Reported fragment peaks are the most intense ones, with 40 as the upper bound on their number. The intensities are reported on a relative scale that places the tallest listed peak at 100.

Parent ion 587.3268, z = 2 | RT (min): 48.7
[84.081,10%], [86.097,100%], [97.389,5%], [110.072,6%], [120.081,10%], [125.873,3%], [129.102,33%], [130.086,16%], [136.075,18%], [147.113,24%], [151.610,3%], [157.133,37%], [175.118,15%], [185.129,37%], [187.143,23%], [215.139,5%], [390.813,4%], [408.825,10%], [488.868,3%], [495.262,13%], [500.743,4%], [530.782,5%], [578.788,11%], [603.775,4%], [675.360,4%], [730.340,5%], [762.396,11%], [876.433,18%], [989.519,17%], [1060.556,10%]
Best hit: IALNSHMFLK (high, 99%)
Modified residues: none; Formula: C54H88N14O13S; Calculated mass: 1172.6376 Da; Matched intensity: 76%; Bonds covered: 6 of 9; Termini: one end was not made by the enzyme; Residues whose order the peaks leave open: H6-L9
Fragment assignments:
[84.081,10%] (immonium K-NH3), [86.097,100%] (immonium L/I), [97.389,5%] (?), [110.072,6%] (immonium H), [120.081,10%] (immonium F), [125.873,3%] (?), [129.102,33%] (y(1)-H2O+), [130.086,16%] (y(1)-NH3+), [136.075,18%] (?), [147.113,24%] (y(1)+), [151.610,3%] (?), [157.133,37%] (a(2)+), [175.118,15%] (?), [185.129,37%] (b(2)+), [187.143,23%] (?), [215.139,5%] (?), [390.813,4%] (?), [408.825,10%] (?), [488.868,3%] (?), [495.262,13%] (y(8)++), [500.743,4%] (?), [530.782,5%] (y(9)++), [578.788,11%] (?), [603.775,4%] (?), [675.360,4%] (y(5)+), [730.340,5%] (?), [762.396,11%] (y(6)+), [876.433,18%] (y(7)+), [989.519,17%] (y(8)+), [1060.556,10%] (y(9)+)

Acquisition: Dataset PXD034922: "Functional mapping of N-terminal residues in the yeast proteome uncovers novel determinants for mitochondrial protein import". Taxonomy: Saccharomyces cerevisiae. Sample conditions: strain: BY4741; material: cells; genotype: NAT3-protein A tagged; treatment: bait Nat3p (NatB); extract: IgG affinity purification of translating ribosomes (sel-TRAP). Peptides were produced with trypsin as the protease. These are HCD spectra acquired on Q Exactive.